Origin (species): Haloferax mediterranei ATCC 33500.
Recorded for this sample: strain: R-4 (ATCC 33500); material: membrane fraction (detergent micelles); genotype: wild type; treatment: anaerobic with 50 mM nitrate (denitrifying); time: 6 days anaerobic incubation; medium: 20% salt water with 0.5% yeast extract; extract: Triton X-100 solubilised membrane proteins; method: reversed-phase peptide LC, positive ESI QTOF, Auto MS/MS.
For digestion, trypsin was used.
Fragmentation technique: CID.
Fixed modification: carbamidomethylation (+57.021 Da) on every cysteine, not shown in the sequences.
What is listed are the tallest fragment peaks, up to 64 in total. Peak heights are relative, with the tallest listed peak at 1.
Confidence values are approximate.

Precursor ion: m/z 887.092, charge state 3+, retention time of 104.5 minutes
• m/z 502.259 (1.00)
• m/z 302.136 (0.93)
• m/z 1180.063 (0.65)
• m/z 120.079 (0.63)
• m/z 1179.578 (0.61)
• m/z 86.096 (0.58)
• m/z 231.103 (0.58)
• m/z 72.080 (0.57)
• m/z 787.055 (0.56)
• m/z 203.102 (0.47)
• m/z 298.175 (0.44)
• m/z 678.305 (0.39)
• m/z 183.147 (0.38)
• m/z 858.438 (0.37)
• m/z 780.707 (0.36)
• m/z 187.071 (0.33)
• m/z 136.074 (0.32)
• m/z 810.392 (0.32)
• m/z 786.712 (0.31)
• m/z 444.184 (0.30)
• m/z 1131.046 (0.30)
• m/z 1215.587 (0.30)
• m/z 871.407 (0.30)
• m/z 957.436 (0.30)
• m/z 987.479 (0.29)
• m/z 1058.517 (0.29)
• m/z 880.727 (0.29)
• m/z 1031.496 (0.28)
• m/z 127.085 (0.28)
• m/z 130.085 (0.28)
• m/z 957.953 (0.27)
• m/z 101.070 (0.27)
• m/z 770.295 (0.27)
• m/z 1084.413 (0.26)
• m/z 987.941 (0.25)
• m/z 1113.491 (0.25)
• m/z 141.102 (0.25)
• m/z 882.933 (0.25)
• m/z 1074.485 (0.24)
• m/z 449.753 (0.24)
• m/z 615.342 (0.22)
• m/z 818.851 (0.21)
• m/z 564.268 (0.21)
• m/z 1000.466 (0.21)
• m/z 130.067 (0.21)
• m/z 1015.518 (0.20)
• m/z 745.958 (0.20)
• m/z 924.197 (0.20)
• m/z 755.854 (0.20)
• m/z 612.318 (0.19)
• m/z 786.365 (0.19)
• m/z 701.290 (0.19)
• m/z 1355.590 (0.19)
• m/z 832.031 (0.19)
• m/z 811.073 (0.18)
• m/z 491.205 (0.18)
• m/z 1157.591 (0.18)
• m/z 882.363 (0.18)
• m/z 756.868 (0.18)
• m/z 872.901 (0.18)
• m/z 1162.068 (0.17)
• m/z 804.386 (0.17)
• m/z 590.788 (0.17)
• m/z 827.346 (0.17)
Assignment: TEAPLSFATTENAFVAEGWIPTER, carrying a sodium ion in place of a proton (+21.982 Da) at an undetermined site [0.90]
Protein match: A-type ATP synthase subunit I (atpI, I3R1C6); Protein positions: 265-288
Marked peaks:
- y4, 502.26
- y5, 615.34
- y7, 858.44
- y8, 987.48
- y9, 1058.52
- y10, 1157.59
- y15(2+), 871.41
- y17(2+), 957.44
- y19(2+), 1074.49
- y20(2+), 1131.05
- y21(2+), 1179.58
- y21(3+), 786.71
- y22(3+), 810.39
- b3, 302.14
- b13, 1355.59
- a2, 203.10
- internal PLS, 298.18
- internal AEGW, 444.18
- imm. V, 72.08
- imm. L/I, 86.10
- imm. F, 120.08